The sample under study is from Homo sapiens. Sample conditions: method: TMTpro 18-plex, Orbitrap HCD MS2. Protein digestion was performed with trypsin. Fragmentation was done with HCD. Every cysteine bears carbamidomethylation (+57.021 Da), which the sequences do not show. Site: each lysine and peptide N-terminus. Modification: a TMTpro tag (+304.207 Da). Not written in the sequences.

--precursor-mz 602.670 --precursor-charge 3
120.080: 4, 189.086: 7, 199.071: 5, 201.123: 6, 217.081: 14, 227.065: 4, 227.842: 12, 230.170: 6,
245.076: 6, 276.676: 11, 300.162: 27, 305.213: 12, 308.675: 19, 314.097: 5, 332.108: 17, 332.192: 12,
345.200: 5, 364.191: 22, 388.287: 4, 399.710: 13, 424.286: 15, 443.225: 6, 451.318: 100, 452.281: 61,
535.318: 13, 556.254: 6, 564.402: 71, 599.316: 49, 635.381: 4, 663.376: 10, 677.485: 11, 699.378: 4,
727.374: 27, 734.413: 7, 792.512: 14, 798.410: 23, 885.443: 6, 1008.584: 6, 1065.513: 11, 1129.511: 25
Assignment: FM[Oxidation]QASEDLLK
Confidence in the match: 0.99
Modifications: oxidation on M2
Matched intensity: 78%
Precursor neutral mass: 1804.988 Da
Order taken from the database: none
Fragment annotation: 451.32 is y1 | 564.40 is y2 | 452.28 is b1 | 599.32 is b2 | 727.37 is b3 | 1129.51 is b7 | 798.41 is b4 | 332.11 is int(SED) | 424.29 is a1 | 792.51 is y4 | 217.08 is int(SE) | 535.32 is b2-64 | 305.21 is whole tag | 677.49 is y3 | 1065.51 is b7-64 | 663.38 is b3-64 | 734.41 is b4-64 | 189.09 is int(SE-28) | 1008.58 is y6 | 245.08 is int(ED) | 885.44 is b5 | 199.07 is int(SE-18) | 314.10 is int(SED-18) | 699.38 is a3 | 120.08 is F immonium | 227.07 is int(ED-18)